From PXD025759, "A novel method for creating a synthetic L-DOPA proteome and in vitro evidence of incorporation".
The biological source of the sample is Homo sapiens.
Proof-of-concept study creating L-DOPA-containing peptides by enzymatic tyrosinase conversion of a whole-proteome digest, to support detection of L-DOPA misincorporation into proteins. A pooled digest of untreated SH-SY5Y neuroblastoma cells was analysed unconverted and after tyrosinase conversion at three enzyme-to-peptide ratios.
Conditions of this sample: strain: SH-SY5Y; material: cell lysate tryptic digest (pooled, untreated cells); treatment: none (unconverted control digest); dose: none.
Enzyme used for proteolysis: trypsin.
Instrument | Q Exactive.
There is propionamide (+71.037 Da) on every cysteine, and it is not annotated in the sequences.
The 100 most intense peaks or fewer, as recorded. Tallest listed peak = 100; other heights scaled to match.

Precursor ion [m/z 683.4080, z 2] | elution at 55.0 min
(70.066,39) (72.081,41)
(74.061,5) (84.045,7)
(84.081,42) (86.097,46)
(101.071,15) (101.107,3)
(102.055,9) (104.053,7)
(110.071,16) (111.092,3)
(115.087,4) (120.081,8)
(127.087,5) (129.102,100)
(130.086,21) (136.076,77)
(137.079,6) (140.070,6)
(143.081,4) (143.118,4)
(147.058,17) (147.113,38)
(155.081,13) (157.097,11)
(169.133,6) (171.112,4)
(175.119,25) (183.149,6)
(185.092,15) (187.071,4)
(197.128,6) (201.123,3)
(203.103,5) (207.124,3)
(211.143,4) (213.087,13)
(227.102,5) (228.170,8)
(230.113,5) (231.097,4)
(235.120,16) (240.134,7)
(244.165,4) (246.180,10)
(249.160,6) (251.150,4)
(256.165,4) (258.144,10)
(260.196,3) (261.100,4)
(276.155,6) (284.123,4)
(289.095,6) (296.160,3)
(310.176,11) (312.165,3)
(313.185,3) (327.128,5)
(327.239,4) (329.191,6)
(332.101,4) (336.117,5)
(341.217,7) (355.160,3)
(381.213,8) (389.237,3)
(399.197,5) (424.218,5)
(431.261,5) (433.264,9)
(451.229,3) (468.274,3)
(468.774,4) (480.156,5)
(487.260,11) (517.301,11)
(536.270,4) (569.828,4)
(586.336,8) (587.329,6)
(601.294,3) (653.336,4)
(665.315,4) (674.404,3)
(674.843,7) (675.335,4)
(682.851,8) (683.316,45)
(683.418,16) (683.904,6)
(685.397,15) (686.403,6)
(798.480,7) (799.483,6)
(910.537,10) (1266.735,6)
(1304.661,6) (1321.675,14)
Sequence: VKVEHVVSVLEK (firm)
Calculated monoisotopic mass: 1364.8028 Da
Error: -1.0 ppm
Explained intensity: 36%
Bond coverage: 8 of 11
Taxon: Homo sapiens
Stretches of unproven order: H5-V6, V7-V9
Fragment assignments:
imm(V): 72.081
imm(E-H2O): 84.045
imm(K-NH3): 84.081
imm(L/I): 86.097
imm(K): 101.107
imm(E): 102.055
imm(H): 110.071
y1-H2O: 129.102
y1-NH3: 130.086
y1: 147.113
b2-NH3: 211.143
b2: 228.170
y2-H2O: 258.144
y2: 276.155
b3: 327.239
y6-NH3 2+: 329.191
y3: 389.237
y10 2+: 569.828
y6: 674.404
y8: 910.537
y11: 1266.735